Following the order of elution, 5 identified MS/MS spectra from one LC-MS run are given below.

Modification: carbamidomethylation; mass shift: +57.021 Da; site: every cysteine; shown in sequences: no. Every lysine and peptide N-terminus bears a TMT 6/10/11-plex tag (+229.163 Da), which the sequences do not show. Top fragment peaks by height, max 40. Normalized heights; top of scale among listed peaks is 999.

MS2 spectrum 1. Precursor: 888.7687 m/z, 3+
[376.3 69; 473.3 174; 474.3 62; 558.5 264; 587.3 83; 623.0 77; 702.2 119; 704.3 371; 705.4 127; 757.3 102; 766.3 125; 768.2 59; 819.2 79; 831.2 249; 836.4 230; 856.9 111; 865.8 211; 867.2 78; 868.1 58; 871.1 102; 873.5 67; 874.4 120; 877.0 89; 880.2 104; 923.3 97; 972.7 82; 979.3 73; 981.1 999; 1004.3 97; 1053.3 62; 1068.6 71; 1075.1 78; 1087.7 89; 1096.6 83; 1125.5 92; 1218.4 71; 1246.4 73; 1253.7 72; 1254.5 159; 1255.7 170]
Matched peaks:
y1 +K	376.3
y2 +P	473.3
y5 +GSS	704.3
y6 +N(deam)	819.2
y8 +GQ	1004.3
y19^2+	1068.6
b8^2+	558.5
b13^2+	831.2
b15^2+ +GQ	923.3
b16^2+ +N(deam)	981.1
b18^2+ +GS	1053.3
b19^2+ +S	1096.6
b12-H2O^2+	757.3
b12^2+ or y13-H2O^2+	766.3
y5 13C	705.4
Match: WLNSGRGDEASEEGQN(deam)GSSPK
Probability correct: 98%

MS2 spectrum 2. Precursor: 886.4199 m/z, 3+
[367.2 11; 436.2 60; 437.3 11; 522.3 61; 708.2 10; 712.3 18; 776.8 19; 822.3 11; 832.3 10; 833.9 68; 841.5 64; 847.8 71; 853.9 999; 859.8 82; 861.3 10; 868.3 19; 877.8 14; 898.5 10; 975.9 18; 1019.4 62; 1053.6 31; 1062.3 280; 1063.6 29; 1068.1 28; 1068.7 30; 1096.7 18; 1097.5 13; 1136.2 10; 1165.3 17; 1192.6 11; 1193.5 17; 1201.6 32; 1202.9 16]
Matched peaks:
y4	522.3
y13^2+	841.5
y17^2+	1062.3
b15^2+	1068.7
y17-H2O^2+	1053.6
b2-H3PO4	436.2
b15-H3PO4^2+	1019.4
precursor-H3PO4^3+	853.9
b2-H3PO4 13C	437.3
Match: HS(ph)PTEDEESAKAEADAYIR
Probability correct: 98%

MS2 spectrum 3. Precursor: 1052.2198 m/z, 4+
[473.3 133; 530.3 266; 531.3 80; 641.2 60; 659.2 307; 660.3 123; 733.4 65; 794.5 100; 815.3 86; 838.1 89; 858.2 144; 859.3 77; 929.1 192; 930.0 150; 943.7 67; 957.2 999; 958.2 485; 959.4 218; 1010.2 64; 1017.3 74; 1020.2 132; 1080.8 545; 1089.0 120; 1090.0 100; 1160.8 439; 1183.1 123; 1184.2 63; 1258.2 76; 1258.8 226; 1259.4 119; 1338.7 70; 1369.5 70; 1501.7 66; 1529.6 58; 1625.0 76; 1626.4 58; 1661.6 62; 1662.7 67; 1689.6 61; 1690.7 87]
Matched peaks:
y2 +PK	473.3
y3 +G	530.3
y4 +E	659.2
y6 +GV	815.3
y8 +TT	1017.3
y13^2+	794.5
y14^2+ +S	838.1
y19^2+	1080.8
y20^2+ +C	1160.8
y22^2+ +PV	1258.8
y23^2+ +C	1338.7
y28^2+	1625.0
b6	858.2
b7 +V	957.2
b11	1369.5
b12 +C	1529.6
b13 +C	1689.6
a12	1501.7
a13	1661.6
y3 13C	531.3
y4 13C	660.3
b6 13C	859.3
b7 13C	958.2
Match: NCPGAEVPEGECCPVCPDGSESPTDQETTGVEGPK picked at isotope +1
Probability correct: 90%

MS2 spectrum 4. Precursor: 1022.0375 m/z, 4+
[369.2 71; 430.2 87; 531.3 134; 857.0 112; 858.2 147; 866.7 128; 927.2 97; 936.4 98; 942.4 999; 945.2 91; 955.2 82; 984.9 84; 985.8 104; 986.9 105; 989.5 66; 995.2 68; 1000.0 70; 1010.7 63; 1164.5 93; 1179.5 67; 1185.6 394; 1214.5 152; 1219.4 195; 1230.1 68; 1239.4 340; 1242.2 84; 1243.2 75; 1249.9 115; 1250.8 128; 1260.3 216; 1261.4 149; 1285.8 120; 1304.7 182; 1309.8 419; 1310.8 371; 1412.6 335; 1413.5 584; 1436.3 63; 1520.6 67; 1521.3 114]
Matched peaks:
y3 +PPR	369.2
y6 +QTK	955.2
y12^2+	857.0
y14^2+ +QE	985.8
y15^2+ +K	1164.5
y16^2+ +T	1214.5
y17^2+ +A	1249.9
y18^3+ +V	866.7
y20^2+ +PE	1412.6
y20^3+	942.4
y22^2+ +SE	1521.3
y27^3+	1185.6
b2 +AE	430.2
b3 +T	531.3
b6 +PTE	858.2
b7 +S	945.2
b10 +VSE	1260.3
b22^2+	1436.3
b27^3+	1239.4
b7-H2O	927.2
b10 13C	1261.4
Match: AETPTESVSEPEVATKQELQEEEEQTKPPR picked at isotope +1
Probability correct: 98%

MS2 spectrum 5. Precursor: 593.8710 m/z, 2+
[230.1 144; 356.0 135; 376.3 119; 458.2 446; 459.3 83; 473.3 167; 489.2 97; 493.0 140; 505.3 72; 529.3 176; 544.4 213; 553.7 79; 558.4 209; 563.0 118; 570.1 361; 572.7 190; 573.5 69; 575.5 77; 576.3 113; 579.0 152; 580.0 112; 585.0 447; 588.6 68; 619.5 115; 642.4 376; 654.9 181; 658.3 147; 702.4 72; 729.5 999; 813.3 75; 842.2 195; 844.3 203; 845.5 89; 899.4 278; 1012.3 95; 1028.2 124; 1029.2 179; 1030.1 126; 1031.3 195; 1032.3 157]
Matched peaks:
y5	529.3
y6 +L	642.4
y7 +S	729.5
y8 +N(deam)	844.3
b4	658.3
b7 +AIG	899.4
y4 or b2	458.2
precursor-H2O^2+	585.0
y8 13C	845.5
Match: LN(deam)SLAIGLR
Probability correct: 85%

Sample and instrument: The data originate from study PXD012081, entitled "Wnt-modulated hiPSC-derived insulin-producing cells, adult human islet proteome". The origin of the sample is Homo sapiens. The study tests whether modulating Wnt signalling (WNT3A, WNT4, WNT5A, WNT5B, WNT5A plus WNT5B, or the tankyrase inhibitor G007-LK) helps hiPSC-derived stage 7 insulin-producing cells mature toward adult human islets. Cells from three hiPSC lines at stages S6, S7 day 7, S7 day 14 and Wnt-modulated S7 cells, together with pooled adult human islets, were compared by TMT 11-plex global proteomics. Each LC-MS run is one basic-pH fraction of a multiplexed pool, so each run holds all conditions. The sample: run type: fraction series; material: hiPSC-derived pancreatic endocrine cells and adult pancreatic islets (mixed in TMT pool); extract: basic pH reversed-phase peptide fraction. The peptides come from proteins digested with trypsin. Note that the data were acquired on Orbitrap Fusion with CID fragmentation. MS2 resolution: low (0.5 m/z tolerance).